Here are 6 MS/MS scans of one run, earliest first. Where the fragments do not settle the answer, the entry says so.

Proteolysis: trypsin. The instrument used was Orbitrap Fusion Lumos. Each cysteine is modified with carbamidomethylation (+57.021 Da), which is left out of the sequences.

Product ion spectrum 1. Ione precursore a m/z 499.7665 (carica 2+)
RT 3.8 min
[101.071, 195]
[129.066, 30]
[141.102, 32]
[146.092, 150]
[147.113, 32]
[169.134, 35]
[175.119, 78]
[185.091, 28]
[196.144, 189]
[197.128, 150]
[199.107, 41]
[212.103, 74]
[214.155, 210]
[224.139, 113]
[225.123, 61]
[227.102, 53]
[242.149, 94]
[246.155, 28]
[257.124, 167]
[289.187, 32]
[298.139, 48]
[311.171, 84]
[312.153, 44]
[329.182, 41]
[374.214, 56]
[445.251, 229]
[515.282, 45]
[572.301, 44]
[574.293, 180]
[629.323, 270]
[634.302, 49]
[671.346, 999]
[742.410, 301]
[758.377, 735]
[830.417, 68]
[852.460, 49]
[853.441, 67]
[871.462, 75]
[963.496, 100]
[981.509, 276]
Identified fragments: 101.071 = a1, 175.119 = y1, 242.149 = int(AGL), 257.124 = b3, 629.323 = y5, 742.410 = y6, 852.460 = y8-H2O, 853.441 = y8-NH3
Call: QAGLEDPLR
Reliability: 50%
Alternatives: something unlisted (50%)

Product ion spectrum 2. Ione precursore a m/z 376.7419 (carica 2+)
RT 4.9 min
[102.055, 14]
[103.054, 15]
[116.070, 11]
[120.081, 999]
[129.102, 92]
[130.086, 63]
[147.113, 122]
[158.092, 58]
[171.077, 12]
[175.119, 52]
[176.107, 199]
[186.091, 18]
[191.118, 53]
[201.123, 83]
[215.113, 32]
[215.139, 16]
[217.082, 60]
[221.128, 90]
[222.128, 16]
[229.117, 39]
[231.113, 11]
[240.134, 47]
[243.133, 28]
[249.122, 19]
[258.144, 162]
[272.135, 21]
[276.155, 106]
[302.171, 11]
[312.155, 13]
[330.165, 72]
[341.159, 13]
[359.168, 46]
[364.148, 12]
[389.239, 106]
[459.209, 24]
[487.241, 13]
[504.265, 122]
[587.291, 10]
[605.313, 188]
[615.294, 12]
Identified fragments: -
Call: unidentified

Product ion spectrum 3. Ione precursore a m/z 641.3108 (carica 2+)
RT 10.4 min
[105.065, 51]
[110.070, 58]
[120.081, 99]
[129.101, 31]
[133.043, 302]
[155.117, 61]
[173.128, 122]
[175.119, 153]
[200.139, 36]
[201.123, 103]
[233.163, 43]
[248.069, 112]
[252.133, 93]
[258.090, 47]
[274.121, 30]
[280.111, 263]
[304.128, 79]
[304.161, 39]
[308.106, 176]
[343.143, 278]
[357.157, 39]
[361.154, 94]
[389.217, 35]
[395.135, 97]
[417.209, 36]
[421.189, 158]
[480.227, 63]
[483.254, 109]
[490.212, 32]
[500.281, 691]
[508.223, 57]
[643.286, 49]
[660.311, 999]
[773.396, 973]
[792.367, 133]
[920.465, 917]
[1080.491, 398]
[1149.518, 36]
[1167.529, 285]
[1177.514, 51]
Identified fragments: -
Call: no reliable match

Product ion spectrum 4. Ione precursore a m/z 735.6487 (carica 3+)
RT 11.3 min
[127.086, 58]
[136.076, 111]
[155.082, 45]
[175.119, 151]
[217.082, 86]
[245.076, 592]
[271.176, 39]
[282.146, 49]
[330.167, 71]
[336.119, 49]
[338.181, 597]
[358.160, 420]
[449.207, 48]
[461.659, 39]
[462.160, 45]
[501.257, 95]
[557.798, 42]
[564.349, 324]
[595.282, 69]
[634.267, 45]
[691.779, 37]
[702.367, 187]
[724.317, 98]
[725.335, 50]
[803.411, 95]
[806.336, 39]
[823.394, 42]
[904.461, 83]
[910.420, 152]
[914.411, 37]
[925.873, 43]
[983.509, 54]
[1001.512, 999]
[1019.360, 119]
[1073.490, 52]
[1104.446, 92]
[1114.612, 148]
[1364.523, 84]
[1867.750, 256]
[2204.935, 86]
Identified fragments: -
Call: no peptide assigned

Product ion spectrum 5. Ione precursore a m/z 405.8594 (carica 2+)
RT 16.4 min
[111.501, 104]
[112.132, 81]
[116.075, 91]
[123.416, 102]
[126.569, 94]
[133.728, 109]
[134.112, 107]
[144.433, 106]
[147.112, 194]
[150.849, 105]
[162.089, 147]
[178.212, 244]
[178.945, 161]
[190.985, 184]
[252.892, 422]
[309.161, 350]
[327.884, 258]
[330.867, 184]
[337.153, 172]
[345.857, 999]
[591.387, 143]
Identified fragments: -
Call: no confident match

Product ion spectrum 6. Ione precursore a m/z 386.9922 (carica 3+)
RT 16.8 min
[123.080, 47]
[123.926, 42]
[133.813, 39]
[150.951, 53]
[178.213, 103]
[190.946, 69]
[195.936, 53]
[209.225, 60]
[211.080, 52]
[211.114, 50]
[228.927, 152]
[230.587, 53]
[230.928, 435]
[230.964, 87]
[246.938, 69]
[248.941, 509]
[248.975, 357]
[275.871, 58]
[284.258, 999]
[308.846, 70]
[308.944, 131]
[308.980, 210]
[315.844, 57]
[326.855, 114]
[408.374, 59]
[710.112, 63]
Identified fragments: -
Call: unassigned